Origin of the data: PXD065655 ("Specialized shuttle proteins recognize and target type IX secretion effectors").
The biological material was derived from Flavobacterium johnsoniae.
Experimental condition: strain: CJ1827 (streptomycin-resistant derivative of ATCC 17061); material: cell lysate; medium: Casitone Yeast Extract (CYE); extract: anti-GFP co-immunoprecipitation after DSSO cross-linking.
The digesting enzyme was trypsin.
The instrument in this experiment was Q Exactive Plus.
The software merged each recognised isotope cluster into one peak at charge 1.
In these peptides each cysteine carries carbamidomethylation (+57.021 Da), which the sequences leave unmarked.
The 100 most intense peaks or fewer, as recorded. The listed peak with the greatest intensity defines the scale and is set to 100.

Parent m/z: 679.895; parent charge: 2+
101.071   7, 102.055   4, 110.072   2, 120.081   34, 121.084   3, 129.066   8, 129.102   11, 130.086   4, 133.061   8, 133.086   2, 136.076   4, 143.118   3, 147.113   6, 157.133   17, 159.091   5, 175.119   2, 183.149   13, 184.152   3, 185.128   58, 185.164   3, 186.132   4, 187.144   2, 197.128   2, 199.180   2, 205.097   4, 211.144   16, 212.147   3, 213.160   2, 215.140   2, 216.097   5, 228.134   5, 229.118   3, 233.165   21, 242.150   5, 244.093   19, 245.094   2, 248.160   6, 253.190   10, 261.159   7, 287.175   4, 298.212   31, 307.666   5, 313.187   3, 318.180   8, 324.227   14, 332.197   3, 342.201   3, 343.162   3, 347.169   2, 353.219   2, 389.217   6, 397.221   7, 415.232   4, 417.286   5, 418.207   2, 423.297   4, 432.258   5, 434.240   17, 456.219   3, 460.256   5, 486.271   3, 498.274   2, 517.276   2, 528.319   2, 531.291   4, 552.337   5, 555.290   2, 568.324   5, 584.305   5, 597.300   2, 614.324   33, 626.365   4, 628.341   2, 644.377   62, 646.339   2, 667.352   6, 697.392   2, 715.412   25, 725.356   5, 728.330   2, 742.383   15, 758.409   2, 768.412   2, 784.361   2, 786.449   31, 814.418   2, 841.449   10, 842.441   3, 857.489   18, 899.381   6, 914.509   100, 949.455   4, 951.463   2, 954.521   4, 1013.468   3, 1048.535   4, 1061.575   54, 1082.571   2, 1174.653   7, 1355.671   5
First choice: LALFGAAAPLWTK (very strong, 99%)
Modifications: none
Formula: C67H103N15O15
Monoisotopic mass: 1357.7758 Da
Matched intensity: 67%
Backbone bonds with an ion: 10 of 12
From protein: Alpha/beta hydrolase fold protein (Fjoh_3736, A5FDH2)
Residues: 152-164
Precursor neutral mass: 1357.775 Da
Labelled peaks: y1+ (147.113) | y2+ (248.160) | y3+ (434.240) | y7+ (786.449) | y8+ (857.489) | y9+ (914.509) | y10+ (1061.575) | y10++ (531.291) | y11+ (1174.653) | b2+ (185.128) | b3+ (298.212) | b7+ (644.377) | b8+ (715.412) | y1-H2O+ (129.102) | y1-NH3+ (130.086) | b7-H2O+ (626.365) | a2+ (157.133) | GA-CO internal (101.071) | GA internal (129.066) | PL-CO internal (183.149) | FG internal (205.097) | PL internal (211.144) | LF-CO internal (233.165) | LF internal (261.159) | LFG internal (318.180) | ALF internal (332.197) | FGAA internal (347.169) | AAPL internal (353.219) | ALFG internal (389.217) | PLW internal (397.221) | PLWT internal (498.274) | imm F (120.081) | imm W (159.091) | imm F 13C (121.084) | PL-CO internal 13C (184.152) | b2+ 13C (186.132) | PL internal 13C (212.147)